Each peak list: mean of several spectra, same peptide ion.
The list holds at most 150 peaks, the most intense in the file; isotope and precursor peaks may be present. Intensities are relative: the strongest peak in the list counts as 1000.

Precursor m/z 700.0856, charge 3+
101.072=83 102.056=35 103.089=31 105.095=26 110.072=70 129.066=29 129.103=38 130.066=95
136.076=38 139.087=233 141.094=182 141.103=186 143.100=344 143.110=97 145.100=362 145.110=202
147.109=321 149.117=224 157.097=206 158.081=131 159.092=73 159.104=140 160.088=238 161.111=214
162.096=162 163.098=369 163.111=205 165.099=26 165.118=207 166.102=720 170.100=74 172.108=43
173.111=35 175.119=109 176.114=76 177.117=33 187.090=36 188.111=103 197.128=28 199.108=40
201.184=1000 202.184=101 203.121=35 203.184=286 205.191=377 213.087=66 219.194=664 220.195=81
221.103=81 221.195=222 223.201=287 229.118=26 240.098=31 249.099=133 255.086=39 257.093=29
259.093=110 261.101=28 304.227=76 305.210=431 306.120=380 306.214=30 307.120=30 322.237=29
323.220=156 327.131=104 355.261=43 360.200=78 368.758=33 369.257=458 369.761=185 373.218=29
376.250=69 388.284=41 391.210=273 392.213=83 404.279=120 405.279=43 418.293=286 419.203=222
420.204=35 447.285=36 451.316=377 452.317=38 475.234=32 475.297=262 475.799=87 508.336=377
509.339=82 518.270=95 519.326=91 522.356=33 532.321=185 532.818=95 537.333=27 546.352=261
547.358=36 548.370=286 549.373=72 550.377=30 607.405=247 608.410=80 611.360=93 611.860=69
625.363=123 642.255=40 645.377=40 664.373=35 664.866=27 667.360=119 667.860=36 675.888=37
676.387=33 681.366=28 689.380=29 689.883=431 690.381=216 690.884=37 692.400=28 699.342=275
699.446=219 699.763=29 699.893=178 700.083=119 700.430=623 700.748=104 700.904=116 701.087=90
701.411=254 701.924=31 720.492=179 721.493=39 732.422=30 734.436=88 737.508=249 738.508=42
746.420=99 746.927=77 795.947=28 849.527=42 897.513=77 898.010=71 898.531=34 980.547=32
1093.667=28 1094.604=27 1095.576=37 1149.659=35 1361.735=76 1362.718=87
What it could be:
  (itraq8)-K(itraq8)PDNWEIVGK(itraq8): 0.99
Modified residues: an iTRAQ 8-plex tag on the N-terminus, an iTRAQ 8-plex tag on K1 and an iTRAQ 8-plex tag on K10 | Monoisotopic mass: 2097.2351 Da | From protein: Glutamate/aspartate import solute-binding protein (gltI, P37902) | Location: 218-227 | Taxon: Escherichia coli | Order not fixed by the main ion series: P2-D3
Marked peaks:
- 369.257: b(1)^2
- 305.210: intact tag
- 689.883: b(6)^2
- 451.316: y(1)
- 508.336: y(2)
- 475.297: b(3)^2
- 737.508: b(1)
- 607.405: y(3)
- 690.381: b(6)^2 13C
- 369.761: b(1)^2 13C
- 532.321: b(4)^2
- 720.492: y(4)
- 625.363: b(5)^2
- 700.083: p^3
- 746.420: b(7)^2
- 532.818: b(4)^2 13C
- 1362.718: y(9) 13C
- 475.799: b(3)^2 13C
- 509.339: y(2) 13C
- 608.410: y(3) 13C
- 746.927: b(7)^2 13C
- 1361.735: y(9)
- 159.092: imm(W)
- 849.527: y(5)
- 738.508: b(1) 13C
- 721.493: y(4) 13C
- 452.317: y(1) 13C
- 690.884: b(6)^2 13C2
- 1149.659: y(7)
- 102.056: imm(E)
- 306.214: intact tag 13C
- 681.366: y(9)^2
- 795.947: b(8)^2

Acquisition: The sample under study is from Escherichia coli. The experiment used HCD for fragmentation.